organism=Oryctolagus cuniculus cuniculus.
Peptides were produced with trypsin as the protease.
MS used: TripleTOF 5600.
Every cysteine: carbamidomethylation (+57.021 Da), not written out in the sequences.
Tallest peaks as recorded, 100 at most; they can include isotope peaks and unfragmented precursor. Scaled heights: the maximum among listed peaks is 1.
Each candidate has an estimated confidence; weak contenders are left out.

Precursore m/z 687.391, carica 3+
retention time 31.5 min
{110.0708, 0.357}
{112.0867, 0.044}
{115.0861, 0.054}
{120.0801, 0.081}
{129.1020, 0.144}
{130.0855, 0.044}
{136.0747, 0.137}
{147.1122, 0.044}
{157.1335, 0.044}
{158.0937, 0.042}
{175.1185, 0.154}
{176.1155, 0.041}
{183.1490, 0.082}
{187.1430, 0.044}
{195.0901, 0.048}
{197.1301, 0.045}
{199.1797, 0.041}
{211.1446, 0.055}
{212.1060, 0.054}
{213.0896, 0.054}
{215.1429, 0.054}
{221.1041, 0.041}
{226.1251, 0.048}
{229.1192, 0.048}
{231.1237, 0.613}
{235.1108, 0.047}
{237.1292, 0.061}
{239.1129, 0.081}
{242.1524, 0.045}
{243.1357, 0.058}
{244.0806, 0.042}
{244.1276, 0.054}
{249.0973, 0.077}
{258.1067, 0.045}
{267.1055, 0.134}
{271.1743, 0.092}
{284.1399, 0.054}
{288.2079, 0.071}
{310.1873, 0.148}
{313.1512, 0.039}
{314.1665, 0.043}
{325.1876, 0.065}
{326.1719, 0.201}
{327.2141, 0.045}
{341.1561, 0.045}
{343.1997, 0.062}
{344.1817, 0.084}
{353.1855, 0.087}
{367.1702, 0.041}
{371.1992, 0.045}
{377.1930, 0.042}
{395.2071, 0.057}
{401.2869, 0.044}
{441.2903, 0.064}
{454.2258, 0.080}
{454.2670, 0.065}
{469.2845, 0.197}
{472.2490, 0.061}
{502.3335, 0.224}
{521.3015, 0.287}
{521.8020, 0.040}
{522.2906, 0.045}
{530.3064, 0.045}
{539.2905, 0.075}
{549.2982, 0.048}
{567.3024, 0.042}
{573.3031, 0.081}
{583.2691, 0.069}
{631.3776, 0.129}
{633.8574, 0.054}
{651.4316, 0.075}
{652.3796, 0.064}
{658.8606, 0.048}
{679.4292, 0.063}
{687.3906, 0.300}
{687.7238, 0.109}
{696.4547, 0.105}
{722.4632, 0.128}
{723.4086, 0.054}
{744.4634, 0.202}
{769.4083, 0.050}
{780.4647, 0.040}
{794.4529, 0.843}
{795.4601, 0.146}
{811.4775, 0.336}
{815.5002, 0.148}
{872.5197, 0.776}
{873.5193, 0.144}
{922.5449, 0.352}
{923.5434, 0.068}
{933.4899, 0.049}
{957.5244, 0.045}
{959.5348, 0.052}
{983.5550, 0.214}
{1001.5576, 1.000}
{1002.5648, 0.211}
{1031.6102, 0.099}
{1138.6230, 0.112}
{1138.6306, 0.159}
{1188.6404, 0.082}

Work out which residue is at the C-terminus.
Residue: arginine (R).

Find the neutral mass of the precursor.
Evaluating 3 × (m/z − 1.00728) gives 2059.151 Da.

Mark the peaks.
175.1185 y1
288.2079 y2
401.2869 y3
502.3335 y4
631.3776 y5
744.4634 y6
815.5002 y7
872.5197 y8
1001.5576 y9
1138.6230 y10
633.8574 y11(2+)
469.2845 b5
679.4292 b7
794.4529 b8
922.5449 b9
530.3064 b10(2+)
1188.6404 b11
658.8606 b13(2+)
158.0937 y1-17
271.1743 y2-17
983.5550 y9-18
521.3015 b10-18(2+)
441.2903 a5
651.4316 a7
687.3906 parent(3+)
183.1490 internal PL-28
211.1446 internal PL
229.1192 internal LD
243.1357 internal LE
244.1276 internal DK
258.1067 internal EGA
326.1719 internal PLD
344.1817 internal LET
454.2670 internal PLDK
110.0708 imm H
112.0867 imm R-17
521.8020 b10-18(2+)+i
687.7238 parent(3+)+i
795.4601 b8+i
873.5193 y8+i
923.5434 b9+i
1002.5648 y9+i

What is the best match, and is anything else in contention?
RAALGPLDKHEGALETLLR
Confidence in the match: firm, 99%

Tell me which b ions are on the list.
b5, b7, b8, b9, b10, b11 and b13.

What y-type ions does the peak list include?
y1, y2, y3, y4, y5, y6, y7, y8, y9, y10 and y11.